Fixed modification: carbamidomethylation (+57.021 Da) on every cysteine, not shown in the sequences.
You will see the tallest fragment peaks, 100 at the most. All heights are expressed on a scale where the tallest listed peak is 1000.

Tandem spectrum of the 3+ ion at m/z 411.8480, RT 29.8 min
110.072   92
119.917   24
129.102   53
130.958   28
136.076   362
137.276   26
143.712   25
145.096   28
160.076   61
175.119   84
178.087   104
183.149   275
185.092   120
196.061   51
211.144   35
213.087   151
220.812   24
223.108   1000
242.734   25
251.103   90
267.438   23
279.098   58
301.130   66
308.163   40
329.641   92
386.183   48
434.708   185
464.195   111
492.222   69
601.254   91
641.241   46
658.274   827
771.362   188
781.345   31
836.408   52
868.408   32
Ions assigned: immonium H at 110.07 | immonium Y at 136.08 | y1 at 175.12 | internal PI-CO at 183.15 | internal DP-CO at 185.09 | internal PI at 211.14 | internal DP at 213.09 | a2 at 223.11 | b2 at 251.10 | internal YD at 279.10 | y4++ at 301.13 | y5++ at 329.64 | y6++ at 386.18 | y7++ at 434.71 | y3 at 464.20 | y8++ at 492.22 | y4 at 601.25 | y5-NH3 at 641.24 | y5 at 658.27 | y6 at 771.36 | y7 at 868.41
Possible sequences:
1. SYDPIGHCER, probability 0.99
PTMs: only the fixed ones | Molecular formula: C51H76N16O18S | Calculated monoisotopic mass: 1232.5244 Da | Explained intensity: 87% | Bond coverage: 7 of 9 | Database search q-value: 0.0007 | Order not fixed by the main ion series: S1-Y2, C8-E9

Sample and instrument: The protease here was trypsin. Spectra from Q Exactive, fragmentation method HCD.